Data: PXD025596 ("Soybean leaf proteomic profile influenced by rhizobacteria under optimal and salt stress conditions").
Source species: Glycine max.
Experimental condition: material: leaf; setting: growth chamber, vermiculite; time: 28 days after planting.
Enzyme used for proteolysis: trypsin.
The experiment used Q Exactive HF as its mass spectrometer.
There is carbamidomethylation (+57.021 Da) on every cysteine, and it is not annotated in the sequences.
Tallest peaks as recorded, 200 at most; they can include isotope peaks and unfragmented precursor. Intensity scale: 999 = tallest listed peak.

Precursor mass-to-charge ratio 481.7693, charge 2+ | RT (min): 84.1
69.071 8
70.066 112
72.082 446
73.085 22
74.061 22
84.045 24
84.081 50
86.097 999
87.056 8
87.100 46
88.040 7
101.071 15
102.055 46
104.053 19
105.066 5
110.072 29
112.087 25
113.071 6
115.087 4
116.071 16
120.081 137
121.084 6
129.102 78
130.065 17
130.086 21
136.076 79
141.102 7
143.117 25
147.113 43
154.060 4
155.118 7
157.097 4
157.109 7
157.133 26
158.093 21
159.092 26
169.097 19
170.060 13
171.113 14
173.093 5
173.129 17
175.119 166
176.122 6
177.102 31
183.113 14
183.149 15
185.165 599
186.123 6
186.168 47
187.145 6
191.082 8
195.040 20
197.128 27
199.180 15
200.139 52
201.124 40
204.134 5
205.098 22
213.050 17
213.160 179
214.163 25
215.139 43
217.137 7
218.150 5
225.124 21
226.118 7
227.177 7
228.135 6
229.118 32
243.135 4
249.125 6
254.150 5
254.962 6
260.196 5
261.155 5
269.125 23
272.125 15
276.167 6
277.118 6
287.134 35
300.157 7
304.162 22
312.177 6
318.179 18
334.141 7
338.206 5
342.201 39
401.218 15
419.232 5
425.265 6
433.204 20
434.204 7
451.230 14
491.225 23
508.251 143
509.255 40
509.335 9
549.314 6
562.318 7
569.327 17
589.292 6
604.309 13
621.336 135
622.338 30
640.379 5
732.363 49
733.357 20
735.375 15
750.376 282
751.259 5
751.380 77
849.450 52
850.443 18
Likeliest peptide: LVELGFER
Estimated probability: 99%
Close rivals: none in contention
Mods: none
Calculated mass: 961.5233 Da
Bond coverage: 7 of 7
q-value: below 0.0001
Observed mass: 961.524 Da
Explained peaks:
175.119  y1
304.162  y2
451.230  y3
508.251  y4
621.336  y5
750.376  y6
849.450  y7
213.160  b2
342.201  b3
157.109  y1-H2O
158.093  y1-NH3
287.134  y2-NH3
491.225  y4-NH3
604.309  y5-NH3
732.363  y6-H2O
733.357  y6-NH3
185.165  a2
143.117  int. LG-CO
171.113  int. LG
177.102  int. GF-CO
201.124  int. VE-CO
205.098  int. GF
215.139  int. EL-CO
225.124  int. EL-H2O
229.118  int. VE
243.135  int. EL
249.125  int. FE-CO
277.118  int. FE
300.157  int. ELG
318.179  int. LGF
334.141  int. GFE
72.082  immonium V
84.045  immonium E-H2O
86.097  immonium L/I
102.055  immonium E
112.087  immonium R-NH3
120.081  immonium F
73.085  immonium V isotope
87.100  immonium L/I isotope
121.084  immonium F isotope
176.122  y1 isotope
186.168  a2 isotope
214.163  b2 isotope
509.255  y4 isotope
622.338  y5 isotope
751.380  y6 isotope